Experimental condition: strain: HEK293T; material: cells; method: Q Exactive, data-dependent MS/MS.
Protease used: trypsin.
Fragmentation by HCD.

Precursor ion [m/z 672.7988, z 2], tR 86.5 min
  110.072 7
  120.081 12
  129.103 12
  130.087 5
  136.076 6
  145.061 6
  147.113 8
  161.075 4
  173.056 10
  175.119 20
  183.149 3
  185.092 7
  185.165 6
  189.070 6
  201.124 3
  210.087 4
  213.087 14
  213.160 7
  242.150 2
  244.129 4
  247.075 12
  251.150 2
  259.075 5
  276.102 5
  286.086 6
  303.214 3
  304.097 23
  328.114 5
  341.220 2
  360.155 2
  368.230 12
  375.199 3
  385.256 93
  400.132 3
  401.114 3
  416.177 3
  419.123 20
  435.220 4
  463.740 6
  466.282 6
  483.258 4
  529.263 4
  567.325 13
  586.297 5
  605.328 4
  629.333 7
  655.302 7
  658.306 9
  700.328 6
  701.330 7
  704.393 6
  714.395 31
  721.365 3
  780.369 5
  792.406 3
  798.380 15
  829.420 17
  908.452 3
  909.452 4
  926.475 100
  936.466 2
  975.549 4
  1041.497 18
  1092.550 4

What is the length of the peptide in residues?
Its length is 11 residues.

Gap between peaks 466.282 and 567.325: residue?
A difference of 101.043 is observed; it matches threonine (T), residue mass 101.048.

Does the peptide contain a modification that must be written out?
Nope.

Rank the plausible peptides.
DGMDPDFTYRK
Reliability: 0.99

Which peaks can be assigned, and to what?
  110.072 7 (unknown)
  120.081 12 (imm F)
  129.103 12 (y_1-H2O)
  130.087 5 (y_1-NH3)
  136.076 6 (imm Y)
  145.061 6 (a_2)
  147.113 8 (y_1)
  161.075 4 (internal GM-CO)
  173.056 10 (b_2)
  175.119 20 (unknown)
  183.149 3 (unknown)
  185.092 7 (internal DP-CO)
  185.165 6 (unknown)
  189.070 6 (internal GM)
  201.124 3 (unknown)
  210.087 4 (unknown)
  213.087 14 (internal DP)
  213.160 7 (unknown)
  242.150 2 (unknown)
  244.129 4 (unknown)
  247.075 12 (internal MD)
  251.150 2 (unknown)
  259.075 5 (unknown)
  276.102 5 (a_3)
  286.086 6 (b_3-H2O)
  303.214 3 (y_2)
  304.097 23 (b_3)
  328.114 5 (internal DPD)
  341.220 2 (unknown)
  360.155 2 (internal PDF)
  368.230 12 (unknown)
  375.199 3 (unknown)
  385.256 93 (unknown)
  400.132 3 (unknown)
  401.114 3 (b_4-H2O)
  416.177 3 (unknown)
  419.123 20 (b_4)
  435.220 4 (unknown)
  463.740 6 (y_7(2+))
  466.282 6 (y_3)
  483.258 4 (unknown)
  529.263 4 (unknown)
  567.325 13 (y_4)
  586.297 5 (unknown)
  605.328 4 (unknown)
  629.333 7 (unknown)
  655.302 7 (unknown)
  658.306 9 (unknown)
  700.328 6 (unknown)
  701.330 7 (unknown)
  704.393 6 (unknown)
  714.395 31 (y_5)
  721.365 3 (unknown)
  780.369 5 (internal PDFTYR)
  792.406 3 (unknown)
  798.380 15 (unknown)
  829.420 17 (y_6)
  908.452 3 (unknown)
  909.452 4 (y_7-NH3)
  926.475 100 (y_7)
  936.466 2 (unknown)
  975.549 4 (unknown)
  1041.497 18 (y_8)
  1092.550 4 (unknown)

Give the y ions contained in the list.
y1, y2, y3, y4, y5, y6, y7 and y8.

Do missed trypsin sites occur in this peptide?
1 (after R10).

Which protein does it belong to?
Protein diaphanous homolog 3 (DIAPH3, Q9NSV4), residues 473 to 483.